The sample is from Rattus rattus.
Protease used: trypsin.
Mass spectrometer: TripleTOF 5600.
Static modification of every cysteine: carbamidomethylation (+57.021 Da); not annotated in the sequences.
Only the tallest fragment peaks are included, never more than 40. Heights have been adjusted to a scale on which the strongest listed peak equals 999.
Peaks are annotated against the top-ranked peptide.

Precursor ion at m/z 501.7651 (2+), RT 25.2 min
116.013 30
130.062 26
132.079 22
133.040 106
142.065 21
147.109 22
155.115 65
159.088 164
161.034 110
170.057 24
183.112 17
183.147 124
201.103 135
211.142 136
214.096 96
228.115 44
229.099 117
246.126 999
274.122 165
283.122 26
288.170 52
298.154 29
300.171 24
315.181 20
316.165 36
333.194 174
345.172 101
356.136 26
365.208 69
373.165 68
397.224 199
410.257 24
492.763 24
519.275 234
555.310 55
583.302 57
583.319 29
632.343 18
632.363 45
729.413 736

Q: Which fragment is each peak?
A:
  333.194 y2 +WK
  519.275 y3 +W
  632.363 y4 +I
  729.413 y5 +P
  365.208 y5 2+
  274.122 b2 +CI
  315.181 y2-H2O
  316.165 y2-NH3
  246.126 a2
  492.763 prec-H2O 2+
  300.171 internal IW
  397.224 internal PIW
  583.302 internal PIWW

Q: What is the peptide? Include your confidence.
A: CIPIWWK, 98%

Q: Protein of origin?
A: Low-density lipoprotein receptor-related protein 2 (Lrp2, P98158, Rattus norvegicus), residues 3527 to 3533; number of other genes with the same peptide: 1.

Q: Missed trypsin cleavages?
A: No missed sites.

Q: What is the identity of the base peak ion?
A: Peak at m/z 246.126, assigned a2: the first 2 residues (CI), charge 1+, minus CO.

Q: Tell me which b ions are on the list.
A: b2.